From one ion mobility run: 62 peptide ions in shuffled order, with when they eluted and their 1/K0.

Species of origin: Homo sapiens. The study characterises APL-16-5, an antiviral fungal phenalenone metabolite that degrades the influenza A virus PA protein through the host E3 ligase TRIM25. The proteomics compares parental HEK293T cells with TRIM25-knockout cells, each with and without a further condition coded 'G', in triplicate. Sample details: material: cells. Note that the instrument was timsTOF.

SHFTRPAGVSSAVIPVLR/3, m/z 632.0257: 46.1 min, 1/K0 0.823
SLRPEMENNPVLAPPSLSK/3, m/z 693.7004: 49.4 min, 1/K0 0.877
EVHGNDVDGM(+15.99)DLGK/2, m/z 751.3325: 7.4 min, 1/K0 1.035
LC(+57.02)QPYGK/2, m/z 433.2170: 11.1 min, 1/K0 0.793
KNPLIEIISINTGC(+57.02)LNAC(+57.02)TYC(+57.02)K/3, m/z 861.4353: 75.9 min, 1/K0 0.990
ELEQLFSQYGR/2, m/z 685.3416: 56.9 min, 1/K0 0.962
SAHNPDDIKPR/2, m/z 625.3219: 7.3 min, 1/K0 0.956
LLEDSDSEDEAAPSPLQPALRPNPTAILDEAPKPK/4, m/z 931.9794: 66.7 min, 1/K0 1.082
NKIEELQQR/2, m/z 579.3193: 10.8 min, 1/K0 0.902
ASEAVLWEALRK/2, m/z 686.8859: 51.8 min, 1/K0 1.002
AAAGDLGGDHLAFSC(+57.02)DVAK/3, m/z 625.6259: 41.0 min, 1/K0 0.847
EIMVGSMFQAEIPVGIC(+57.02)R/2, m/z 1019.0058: 81.4 min, 1/K0 1.145
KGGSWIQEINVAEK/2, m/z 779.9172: 45.3 min, 1/K0 1.032
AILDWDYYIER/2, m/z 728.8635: 75.5 min, 1/K0 1.043
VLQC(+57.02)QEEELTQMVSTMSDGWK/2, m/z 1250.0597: 82.5 min, 1/K0 1.311
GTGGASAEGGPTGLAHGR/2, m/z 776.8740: 10.9 min, 1/K0 1.058
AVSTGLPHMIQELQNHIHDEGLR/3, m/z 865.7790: 67.2 min, 1/K0 1.084
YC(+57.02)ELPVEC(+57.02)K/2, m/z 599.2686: 27.8 min, 1/K0 0.922
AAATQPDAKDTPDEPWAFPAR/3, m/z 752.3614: 46.6 min, 1/K0 0.913
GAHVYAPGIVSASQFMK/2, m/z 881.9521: 52.8 min, 1/K0 1.122
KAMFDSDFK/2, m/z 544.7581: 26.8 min, 1/K0 0.890
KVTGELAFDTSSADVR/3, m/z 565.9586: 35.2 min, 1/K0 0.844
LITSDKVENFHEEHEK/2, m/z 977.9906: 15.7 min, 1/K0 1.182
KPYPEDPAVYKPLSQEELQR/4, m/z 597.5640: 37.6 min, 1/K0 0.891
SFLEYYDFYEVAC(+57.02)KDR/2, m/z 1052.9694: 71.3 min, 1/K0 1.270
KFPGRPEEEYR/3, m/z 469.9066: 12.4 min, 1/K0 0.813
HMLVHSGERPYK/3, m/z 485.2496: 7.7 min, 1/K0 0.811
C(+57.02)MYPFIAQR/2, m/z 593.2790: 49.4 min, 1/K0 0.916
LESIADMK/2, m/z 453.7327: 28.0 min, 1/K0 0.802
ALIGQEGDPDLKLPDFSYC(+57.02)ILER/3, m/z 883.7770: 80.2 min, 1/K0 0.985
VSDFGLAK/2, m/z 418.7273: 28.0 min, 1/K0 0.770
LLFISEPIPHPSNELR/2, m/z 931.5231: 62.3 min, 1/K0 1.197
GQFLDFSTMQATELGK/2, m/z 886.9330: 70.3 min, 1/K0 1.115
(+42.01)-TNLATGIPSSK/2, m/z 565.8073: 14.8 min, 1/K0 0.899
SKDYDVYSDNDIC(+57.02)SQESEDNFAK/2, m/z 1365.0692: 36.4 min, 1/K0 1.311
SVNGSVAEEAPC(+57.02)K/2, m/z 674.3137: 15.5 min, 1/K0 0.944
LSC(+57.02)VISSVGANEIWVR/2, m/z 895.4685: 66.3 min, 1/K0 1.109
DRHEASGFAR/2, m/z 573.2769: 7.3 min, 1/K0 0.893
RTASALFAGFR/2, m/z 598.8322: 42.3 min, 1/K0 0.934
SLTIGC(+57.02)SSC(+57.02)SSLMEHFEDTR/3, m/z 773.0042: 56.5 min, 1/K0 0.964
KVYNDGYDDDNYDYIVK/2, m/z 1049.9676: 38.6 min, 1/K0 1.182
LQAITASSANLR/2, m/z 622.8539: 31.1 min, 1/K0 0.940
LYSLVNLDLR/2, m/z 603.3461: 68.8 min, 1/K0 0.926
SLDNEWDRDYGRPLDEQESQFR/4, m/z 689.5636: 46.4 min, 1/K0 0.917
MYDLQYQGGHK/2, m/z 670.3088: 21.9 min, 1/K0 0.980
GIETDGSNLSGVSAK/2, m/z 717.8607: 25.1 min, 1/K0 0.992
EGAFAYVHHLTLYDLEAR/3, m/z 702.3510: 62.3 min, 1/K0 0.926
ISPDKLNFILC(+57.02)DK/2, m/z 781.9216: 56.1 min, 1/K0 1.064
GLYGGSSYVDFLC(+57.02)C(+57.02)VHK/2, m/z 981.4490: 63.5 min, 1/K0 1.261
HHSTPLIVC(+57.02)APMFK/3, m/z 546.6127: 46.1 min, 1/K0 0.822
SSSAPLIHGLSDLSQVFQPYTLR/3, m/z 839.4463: 83.5 min, 1/K0 0.997
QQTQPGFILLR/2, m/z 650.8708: 58.4 min, 1/K0 0.968
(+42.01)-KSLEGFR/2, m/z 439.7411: 44.8 min, 1/K0 0.798
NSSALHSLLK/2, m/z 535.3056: 25.3 min, 1/K0 0.892
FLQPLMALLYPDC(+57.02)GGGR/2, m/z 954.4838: 89.1 min, 1/K0 1.147
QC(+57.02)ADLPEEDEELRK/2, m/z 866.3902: 22.9 min, 1/K0 1.080
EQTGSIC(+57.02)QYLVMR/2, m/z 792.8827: 56.7 min, 1/K0 1.084
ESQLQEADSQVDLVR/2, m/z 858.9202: 41.2 min, 1/K0 1.080
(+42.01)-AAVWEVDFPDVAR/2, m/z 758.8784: 47.0 min, 1/K0 1.022
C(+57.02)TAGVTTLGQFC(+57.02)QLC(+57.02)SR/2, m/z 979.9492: 54.1 min, 1/K0 1.149
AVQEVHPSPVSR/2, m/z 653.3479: 11.4 min, 1/K0 0.967
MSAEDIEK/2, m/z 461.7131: 15.6 min, 1/K0 0.824